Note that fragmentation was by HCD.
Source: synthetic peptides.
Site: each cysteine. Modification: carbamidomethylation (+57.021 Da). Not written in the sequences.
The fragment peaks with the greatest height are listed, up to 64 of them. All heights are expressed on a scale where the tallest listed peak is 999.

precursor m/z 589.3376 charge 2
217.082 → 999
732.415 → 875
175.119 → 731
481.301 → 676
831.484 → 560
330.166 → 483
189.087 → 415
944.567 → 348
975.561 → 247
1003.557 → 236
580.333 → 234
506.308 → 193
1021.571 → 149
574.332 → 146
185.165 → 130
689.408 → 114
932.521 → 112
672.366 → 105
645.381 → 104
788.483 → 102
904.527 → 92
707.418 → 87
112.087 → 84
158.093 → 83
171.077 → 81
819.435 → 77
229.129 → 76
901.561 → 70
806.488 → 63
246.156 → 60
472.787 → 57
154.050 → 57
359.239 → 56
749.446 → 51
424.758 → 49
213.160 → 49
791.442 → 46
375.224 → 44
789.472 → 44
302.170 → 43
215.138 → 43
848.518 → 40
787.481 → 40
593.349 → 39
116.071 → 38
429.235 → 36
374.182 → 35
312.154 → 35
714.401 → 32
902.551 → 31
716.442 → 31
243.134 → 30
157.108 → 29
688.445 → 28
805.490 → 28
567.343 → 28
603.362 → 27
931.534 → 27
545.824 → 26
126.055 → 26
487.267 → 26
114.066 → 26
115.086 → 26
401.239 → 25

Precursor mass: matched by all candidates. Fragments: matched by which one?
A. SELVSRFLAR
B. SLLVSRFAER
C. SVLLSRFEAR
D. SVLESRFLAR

A, which is SELVSRFLAR.

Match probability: 99%
Fragment annotation: 175.12 [y1], 246.16 [y2], 359.24 [y3], 506.31 [y4], 749.45 [y6], 375.22 [y6(2+)], 424.76 [y7(2+)], 481.30 [y8(2+)], 545.82 [y9(2+)], 217.08 [b2], 330.17 [b3], 429.24 [b4], 672.37 [b6], 819.44 [b7], 932.52 [b8], 1003.56 [b9], 157.11 [y1-18], 158.09 [y1-17], 229.13 [y2-17], 645.38 [y5-17], 732.42 [y6-17], 831.48 [y7-17], 944.57 [y8-17], 472.79 [y8-17(2+)], 312.15 [b3-18], 189.09 [a2], 302.17 [a3], 401.24 [a4], 791.44 [a7], 904.53 [a8], 975.56 [a9], 580.33 [precursor-18(2+)], 185.17 [LV-28 internal], 213.16 [LV internal], 215.14 [EL-28 internal], 243.13 [EL internal], 112.09 [imm R-17]